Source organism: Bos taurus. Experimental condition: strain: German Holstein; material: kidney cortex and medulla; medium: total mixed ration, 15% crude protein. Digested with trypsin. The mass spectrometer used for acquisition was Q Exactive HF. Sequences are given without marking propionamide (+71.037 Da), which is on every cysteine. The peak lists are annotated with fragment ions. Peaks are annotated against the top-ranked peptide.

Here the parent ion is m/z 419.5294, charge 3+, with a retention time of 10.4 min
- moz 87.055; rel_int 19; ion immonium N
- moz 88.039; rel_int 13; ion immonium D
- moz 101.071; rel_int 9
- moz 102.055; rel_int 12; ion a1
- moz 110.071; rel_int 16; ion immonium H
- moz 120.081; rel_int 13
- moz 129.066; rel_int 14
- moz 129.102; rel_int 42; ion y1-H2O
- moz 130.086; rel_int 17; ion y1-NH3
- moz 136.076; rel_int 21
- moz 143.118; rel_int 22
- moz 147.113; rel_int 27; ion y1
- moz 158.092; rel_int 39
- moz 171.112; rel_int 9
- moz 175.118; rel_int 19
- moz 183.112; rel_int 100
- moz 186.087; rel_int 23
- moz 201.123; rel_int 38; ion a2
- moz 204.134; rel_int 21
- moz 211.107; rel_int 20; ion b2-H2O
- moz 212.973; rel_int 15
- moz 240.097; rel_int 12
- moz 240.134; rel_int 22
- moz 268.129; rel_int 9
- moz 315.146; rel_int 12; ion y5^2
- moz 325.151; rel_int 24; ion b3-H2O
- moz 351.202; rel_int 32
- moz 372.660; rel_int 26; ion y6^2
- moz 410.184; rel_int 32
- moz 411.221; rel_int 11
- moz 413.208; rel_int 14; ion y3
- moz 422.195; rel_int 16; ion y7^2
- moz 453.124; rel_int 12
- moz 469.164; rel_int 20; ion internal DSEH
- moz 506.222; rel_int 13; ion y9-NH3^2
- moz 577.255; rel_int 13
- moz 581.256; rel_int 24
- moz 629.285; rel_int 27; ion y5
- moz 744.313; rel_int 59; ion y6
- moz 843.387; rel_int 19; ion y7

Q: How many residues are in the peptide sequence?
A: It has 11 residues.

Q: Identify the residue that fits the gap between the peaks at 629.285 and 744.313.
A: With a residue mass of 115.027, aspartate (D) matches the gap of 115.028.

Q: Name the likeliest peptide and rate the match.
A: EVNAVDSEHEK 0.99

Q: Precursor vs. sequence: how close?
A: The expected m/z is 419.5300, making the error -1.3 ppm.